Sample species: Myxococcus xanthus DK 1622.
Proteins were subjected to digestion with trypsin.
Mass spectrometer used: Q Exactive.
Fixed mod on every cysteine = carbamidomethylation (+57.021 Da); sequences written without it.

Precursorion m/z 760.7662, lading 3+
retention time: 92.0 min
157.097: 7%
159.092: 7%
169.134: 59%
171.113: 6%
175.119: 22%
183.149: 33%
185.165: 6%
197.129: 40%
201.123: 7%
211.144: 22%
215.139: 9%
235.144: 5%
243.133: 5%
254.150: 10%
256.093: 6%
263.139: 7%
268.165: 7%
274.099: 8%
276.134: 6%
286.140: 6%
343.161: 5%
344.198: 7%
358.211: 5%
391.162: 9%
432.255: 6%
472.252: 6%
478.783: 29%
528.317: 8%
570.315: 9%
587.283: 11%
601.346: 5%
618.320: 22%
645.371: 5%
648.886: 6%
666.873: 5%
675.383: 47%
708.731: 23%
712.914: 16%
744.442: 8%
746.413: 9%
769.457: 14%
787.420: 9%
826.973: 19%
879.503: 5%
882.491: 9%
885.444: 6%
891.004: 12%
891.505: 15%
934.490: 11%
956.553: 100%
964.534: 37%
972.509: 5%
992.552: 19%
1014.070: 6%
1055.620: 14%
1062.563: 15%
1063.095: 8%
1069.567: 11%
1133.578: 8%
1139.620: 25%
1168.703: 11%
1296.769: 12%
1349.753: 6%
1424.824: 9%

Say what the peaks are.
m/z 175.119: y(1) +R
m/z 432.255: y(4) +GLS
m/z 618.320: y(6) +GE
m/z 746.413: y(7) +K
m/z 956.553: y(9) +PL
m/z 478.783: y(9)++
m/z 1055.620: y(10) +V
m/z 528.317: y(10)++
m/z 1168.703: y(11) +L
m/z 1296.769: y(13) +GA
m/z 648.886: y(13)++
m/z 1424.824: y(15) +GA
m/z 712.914: y(15)++
m/z 769.457: y(16)++ +L
m/z 826.973: y(17)++ +D
m/z 891.004: y(18)++ +Q
m/z 964.534: y(19)++ +F
m/z 1014.070: y(20)++ +V
m/z 708.731: y(21)+++ +P
m/z 157.097: b(2) +GV
m/z 254.150: b(3) +P
m/z 358.211: y(3)-NH3
m/z 882.491: y(18)-NH3++
m/z 169.134: internal VP-CO
m/z 171.113: internal LG
m/z 183.149: internal PL-CO
m/z 197.129: internal VP
m/z 201.123: internal LS
m/z 211.144: internal PL
m/z 276.134: internal FQ
m/z 286.140: internal DLG
m/z 344.198: internal PVF
m/z 391.162: internal FQD
m/z 472.252: internal PVFQ
m/z 587.283: internal PVFQD
m/z 891.505: y(18)++ isotope

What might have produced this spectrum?
- GVPVFQDLGAGALVPLKGEGLSR (prob. 0.90)